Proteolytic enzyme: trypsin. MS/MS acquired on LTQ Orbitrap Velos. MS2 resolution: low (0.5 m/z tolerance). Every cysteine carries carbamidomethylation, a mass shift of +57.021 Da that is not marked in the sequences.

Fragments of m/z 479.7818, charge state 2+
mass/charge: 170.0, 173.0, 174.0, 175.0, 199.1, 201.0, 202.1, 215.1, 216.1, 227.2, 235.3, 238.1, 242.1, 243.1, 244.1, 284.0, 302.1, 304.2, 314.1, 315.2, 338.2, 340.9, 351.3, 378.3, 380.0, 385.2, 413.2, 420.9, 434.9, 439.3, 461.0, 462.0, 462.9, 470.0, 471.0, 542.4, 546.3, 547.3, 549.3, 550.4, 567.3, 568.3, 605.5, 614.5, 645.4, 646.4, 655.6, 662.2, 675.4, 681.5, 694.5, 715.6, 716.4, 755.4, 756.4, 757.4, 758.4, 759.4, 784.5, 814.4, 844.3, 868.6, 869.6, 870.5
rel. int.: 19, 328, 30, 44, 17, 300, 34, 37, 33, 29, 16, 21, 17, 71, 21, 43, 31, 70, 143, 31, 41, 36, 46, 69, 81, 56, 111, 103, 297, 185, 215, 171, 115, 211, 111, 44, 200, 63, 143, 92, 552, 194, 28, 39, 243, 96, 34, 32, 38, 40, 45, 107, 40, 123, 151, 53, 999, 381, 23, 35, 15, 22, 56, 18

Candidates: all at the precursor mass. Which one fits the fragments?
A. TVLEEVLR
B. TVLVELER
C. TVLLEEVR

B fits best. Matched b and y ions: 7 for A, 12 for B and 7 for C.

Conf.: very high, 99%
Identified fragments: a(2) = 173.0 | y(1) = 175.0 | b(2) = 201.0 | y(2) = 304.2 | b(3) = 314.1 | y(6)++ = 380.0 | b(4) = 413.2 | b(5) = 542.4 | y(4) = 546.3 | y(4) iso1 = 547.3 | y(5) = 645.4 | y(5) iso1 = 646.4 | a(7) = 756.4 | y(6) = 758.4 | y(6) iso1 = 759.4 | b(7) = 784.5